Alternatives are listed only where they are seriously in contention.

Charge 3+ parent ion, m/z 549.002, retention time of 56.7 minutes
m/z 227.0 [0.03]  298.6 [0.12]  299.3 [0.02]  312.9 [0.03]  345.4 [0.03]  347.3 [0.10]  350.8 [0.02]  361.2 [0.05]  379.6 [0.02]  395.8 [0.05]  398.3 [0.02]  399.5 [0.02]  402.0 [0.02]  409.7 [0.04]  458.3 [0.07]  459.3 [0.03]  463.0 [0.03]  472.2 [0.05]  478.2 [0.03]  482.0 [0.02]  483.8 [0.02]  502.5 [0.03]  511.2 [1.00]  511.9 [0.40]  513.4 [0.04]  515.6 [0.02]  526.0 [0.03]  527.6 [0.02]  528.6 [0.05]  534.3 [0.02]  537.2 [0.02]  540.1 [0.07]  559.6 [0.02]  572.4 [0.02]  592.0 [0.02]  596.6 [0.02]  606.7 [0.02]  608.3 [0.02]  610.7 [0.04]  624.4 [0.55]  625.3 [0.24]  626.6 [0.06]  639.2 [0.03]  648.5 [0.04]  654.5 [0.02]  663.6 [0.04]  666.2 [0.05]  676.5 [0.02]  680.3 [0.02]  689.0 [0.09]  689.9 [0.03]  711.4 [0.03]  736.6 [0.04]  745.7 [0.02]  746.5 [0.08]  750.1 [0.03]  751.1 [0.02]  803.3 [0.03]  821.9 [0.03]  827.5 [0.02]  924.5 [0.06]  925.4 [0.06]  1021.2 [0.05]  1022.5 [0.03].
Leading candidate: RKIIIPPFLAYGEK
Certainty: 0.99
Formula: C80H129N19O18
Theoretical neutral mass: 1643.9763 Da
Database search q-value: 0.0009
Source protein: Peptidyl-prolyl cis-trans isomerase FKBP10 (FKBP10, Q96AY3)
Position in protein: 227-240
Residues whose order the peaks leave open: R1-P6, P7-F8, L9-K14
Peak annotations:
m/z 227.0 [0.03][unknown]  298.6 [0.12][unknown]  299.3 [0.02][unknown]  312.9 [0.03][unknown]  345.4 [0.03][unknown]  347.3 [0.10][unknown]  350.8 [0.02][unknown]  361.2 [0.05][unknown]  379.6 [0.02][unknown]  395.8 [0.05][unknown]  398.3 [0.02][unknown]  399.5 [0.02][unknown]  402.0 [0.02][unknown]  409.7 [0.04][unknown]  458.3 [0.07][unknown]  459.3 [0.03][unknown]  463.0 [0.03][unknown]  472.2 [0.05][unknown]  478.2 [0.03][y4-H2O]  482.0 [0.02][unknown]  483.8 [0.02][unknown]  502.5 [0.03][unknown]  511.2 [1.00][b4 or y9 2+]  511.9 [0.40][unknown]  513.4 [0.04][unknown]  515.6 [0.02][unknown]  526.0 [0.03][unknown]  527.6 [0.02][unknown]  528.6 [0.05][unknown]  534.3 [0.02][unknown]  537.2 [0.02][unknown]  540.1 [0.07][unknown]  559.6 [0.02][unknown]  572.4 [0.02][unknown]  592.0 [0.02][unknown]  596.6 [0.02][unknown]  606.7 [0.02][unknown]  608.3 [0.02][unknown]  610.7 [0.04][unknown]  624.4 [0.55][b5 or y11 2+]  625.3 [0.24][unknown]  626.6 [0.06][unknown]  639.2 [0.03][unknown]  648.5 [0.04][unknown]  654.5 [0.02][unknown]  663.6 [0.04][unknown]  666.2 [0.05][unknown]  676.5 [0.02][unknown]  680.3 [0.02][y6]  689.0 [0.09][unknown]  689.9 [0.03][unknown]  711.4 [0.03][unknown]  736.6 [0.04][unknown]  745.7 [0.02][unknown]  746.5 [0.08][unknown]  750.1 [0.03][unknown]  751.1 [0.02][unknown]  803.3 [0.03][unknown]  821.9 [0.03][unknown]  827.5 [0.02][unknown]  924.5 [0.06][y8]  925.4 [0.06][unknown]  1021.2 [0.05][unknown]  1022.5 [0.03][unknown].

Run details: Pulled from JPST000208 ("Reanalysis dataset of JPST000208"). The sample was prepared from Homo sapiens. Recorded for this sample: material: cultured cells; health: colorectal cancer; mixed cell lines: SW480 (non-metastatic) and SW620 (metastatic). Protease used: trypsin. Instrument for these spectra: LTQ Orbitrap Velos. Fragment m/z values are accurate only to about 0.5.